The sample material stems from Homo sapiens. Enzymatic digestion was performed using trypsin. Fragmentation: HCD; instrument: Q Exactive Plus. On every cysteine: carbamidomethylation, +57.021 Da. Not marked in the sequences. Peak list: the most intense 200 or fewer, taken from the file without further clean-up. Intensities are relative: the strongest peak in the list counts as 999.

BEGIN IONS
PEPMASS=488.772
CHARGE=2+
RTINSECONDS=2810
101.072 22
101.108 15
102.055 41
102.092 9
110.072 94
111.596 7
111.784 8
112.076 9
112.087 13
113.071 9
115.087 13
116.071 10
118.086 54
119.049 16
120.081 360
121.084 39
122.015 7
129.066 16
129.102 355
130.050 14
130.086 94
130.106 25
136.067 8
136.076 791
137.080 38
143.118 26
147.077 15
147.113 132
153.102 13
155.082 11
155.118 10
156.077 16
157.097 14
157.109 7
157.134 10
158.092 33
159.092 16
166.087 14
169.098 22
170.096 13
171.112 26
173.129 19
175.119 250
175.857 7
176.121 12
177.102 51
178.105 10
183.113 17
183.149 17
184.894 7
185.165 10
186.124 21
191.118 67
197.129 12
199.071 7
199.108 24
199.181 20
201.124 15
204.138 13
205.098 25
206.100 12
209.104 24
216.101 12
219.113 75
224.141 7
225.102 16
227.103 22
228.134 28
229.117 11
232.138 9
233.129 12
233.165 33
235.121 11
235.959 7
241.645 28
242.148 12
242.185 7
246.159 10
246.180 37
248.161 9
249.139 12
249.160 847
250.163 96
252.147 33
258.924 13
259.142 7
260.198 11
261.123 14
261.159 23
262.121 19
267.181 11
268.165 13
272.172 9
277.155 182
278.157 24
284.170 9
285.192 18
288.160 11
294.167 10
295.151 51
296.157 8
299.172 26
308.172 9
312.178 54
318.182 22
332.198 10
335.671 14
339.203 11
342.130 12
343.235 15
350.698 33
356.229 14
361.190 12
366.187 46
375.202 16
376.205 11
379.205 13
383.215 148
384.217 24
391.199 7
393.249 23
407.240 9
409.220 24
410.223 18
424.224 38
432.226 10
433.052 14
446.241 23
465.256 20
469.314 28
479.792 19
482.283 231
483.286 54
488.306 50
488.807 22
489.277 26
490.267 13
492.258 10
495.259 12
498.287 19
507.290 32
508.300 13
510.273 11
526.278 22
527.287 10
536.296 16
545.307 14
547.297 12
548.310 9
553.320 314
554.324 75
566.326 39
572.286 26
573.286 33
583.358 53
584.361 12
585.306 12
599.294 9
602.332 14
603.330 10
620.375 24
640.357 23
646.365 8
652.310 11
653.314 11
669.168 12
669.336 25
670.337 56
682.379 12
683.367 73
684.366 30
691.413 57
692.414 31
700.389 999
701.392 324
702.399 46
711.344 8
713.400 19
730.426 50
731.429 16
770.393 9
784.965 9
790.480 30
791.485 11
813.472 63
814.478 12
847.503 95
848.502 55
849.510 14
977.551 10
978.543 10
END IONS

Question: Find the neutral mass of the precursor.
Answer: 975.529 Da, from (m/z − 1.00728) × 2.

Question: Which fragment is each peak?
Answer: Imm-H = 110.07, Imm-R-NH3 = 112.09, Imm-F = 120.08, Imm-F 13C = 121.08, Imm-Y = 136.08, Imm-Y 13C = 137.08, internal AV-CO = 143.12, y1-H2O+ = 157.11, y1-NH3+ = 158.09, internal AV = 171.11, y1+ = 175.12, y1+ 13C = 176.12, internal FA-CO = 191.12, internal AH = 209.10, internal FA = 219.11, y4-NH3++ = 233.13, internal IF-CO = 233.17, y4++ = 241.65, internal AVA = 242.15, a2+ = 249.16, a2+ 13C = 250.16, b2-H2O+ = 259.14, internal IF = 261.16, b2+ = 277.16, b2+ 13C = 278.16, y2-H2O+ = 294.17, y2-NH3+ = 295.15, y2-NH3+ 13C = 296.16, internal VAH = 308.17, y2+ = 312.18, internal FAV = 318.18, internal IFA = 332.20, y6++ = 350.70, y3-NH3+ = 366.19, y3+ = 383.22, y3+ 13C = 384.22, y7++ = 407.24, b3+ = 424.22, y4-NH3+ = 465.26, y4+ = 482.28, y4+ 13C = 483.29, b4+ = 495.26, y5-NH3+ = 536.30, y5+ = 553.32, y5+ 13C = 554.32, y6-NH3+ = 683.37, y6-NH3+ 13C = 684.37, y6+ = 700.39, y6+ 13C = 701.39, y6+ 13C2 = 702.40, y7+ = 813.47, y7+ 13C = 814.48

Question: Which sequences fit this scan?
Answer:
#1 YIFAVAHR 99%
Likely co-fragmented peptide: KGVAINFVK, 2+, precursor 488.30. Ions: y1+ = 147.11, b2+ = 186.12, y2+ = 246.18, b3+ = 285.19, b4+ = 356.23, y3+ = 393.25, b5+ = 469.31, y4+ = 507.29, b6+ = 583.36, y5+ = 620.38, y6+ = 691.41, b7+ = 730.43, y7+ = 790.48, y8+ = 847.50